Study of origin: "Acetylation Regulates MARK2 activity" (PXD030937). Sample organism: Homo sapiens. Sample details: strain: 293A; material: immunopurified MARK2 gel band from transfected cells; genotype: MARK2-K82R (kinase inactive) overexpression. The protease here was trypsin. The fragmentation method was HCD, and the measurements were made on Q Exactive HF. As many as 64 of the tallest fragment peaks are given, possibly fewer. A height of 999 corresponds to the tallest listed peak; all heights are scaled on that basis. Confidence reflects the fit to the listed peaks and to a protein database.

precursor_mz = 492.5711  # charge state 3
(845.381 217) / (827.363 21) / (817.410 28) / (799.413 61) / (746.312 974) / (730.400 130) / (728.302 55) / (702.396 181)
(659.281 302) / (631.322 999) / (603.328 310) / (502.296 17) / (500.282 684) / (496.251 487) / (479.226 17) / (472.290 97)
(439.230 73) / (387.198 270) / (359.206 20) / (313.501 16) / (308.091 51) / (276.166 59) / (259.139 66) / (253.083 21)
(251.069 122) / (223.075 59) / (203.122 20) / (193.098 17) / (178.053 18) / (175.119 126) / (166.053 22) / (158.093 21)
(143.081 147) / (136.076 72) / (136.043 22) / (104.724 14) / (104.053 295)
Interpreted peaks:
- y1, 175.119
- y2, 276.166
- y3, 439.230
- y4, 496.251
- y5, 659.281
- y6, 746.312
- y7, 845.381
- b3, 387.198
- b4, 500.282
- b5, 631.322
- y1-17, 158.093
- y2-17, 259.139
- y4-17, 479.226
- y6-18, 728.302
- y7-18, 827.363
- b7-18, 799.413
- a3, 359.206
- a4, 472.290
- a5, 603.328
- SM(+31.99)-28 internal, 223.075
- SM(+31.99) internal, 251.069
- SM(+31.99)G internal, 308.091
- immonium M, 104.053
- immonium Y, 136.076
Top hit: RTELMVSM(+31.99)GYTR
Match confidence: 0.90
Formula: C60H102N18O21S2
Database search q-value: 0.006
Protein: Serine/threonine-protein kinase MARK2 (MARK2, Q7KZI7)
Protein's organism: Homo sapiens
Observed mass: 1474.691 Da